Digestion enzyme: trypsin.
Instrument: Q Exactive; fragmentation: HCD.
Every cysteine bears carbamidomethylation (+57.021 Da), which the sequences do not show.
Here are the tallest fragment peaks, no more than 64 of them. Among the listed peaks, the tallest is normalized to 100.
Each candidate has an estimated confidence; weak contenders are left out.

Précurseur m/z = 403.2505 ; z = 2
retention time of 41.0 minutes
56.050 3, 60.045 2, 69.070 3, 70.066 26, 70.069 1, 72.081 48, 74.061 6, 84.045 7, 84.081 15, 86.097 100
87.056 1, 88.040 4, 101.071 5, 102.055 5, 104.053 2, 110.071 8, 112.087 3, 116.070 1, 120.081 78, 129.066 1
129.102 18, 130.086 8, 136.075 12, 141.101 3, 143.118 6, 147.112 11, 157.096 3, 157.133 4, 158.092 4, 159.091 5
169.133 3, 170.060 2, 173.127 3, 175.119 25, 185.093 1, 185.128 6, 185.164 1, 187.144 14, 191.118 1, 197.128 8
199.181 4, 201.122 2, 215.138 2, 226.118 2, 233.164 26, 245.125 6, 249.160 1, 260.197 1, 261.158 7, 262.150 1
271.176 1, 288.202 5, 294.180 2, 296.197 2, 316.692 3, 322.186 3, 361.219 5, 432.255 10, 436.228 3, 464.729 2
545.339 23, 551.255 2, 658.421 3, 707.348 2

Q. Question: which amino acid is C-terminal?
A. R = arginine.

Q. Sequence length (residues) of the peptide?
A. Residue count: 7.

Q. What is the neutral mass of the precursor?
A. From (m/z − 1.00728) × 2 we get 804.486 Da.

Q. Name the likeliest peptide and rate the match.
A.
- FLLAVSR [95%]

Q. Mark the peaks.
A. immonium L/I (86.097) | immonium F (120.081) | immonium V (72.081) | a2 (233.164) | y1 (175.119) | y5 (545.339) | y4 (432.255) | b2 (261.158) | y2-NH3 (245.125) | internal-LA (185.128) | y3 (361.219) | internal-LA-CO (157.133) | y1-NH3 (158.092) | immonium R-NH3 (112.087) | y6 (658.421) | immonium S (60.045) | y2 (262.150)

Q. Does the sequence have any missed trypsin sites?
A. None present.

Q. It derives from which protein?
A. Elongator complex protein 2 (ELP2, Q6IA86), residues 628 to 634; number of other genes with the same peptide: 1.

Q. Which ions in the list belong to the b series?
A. b2.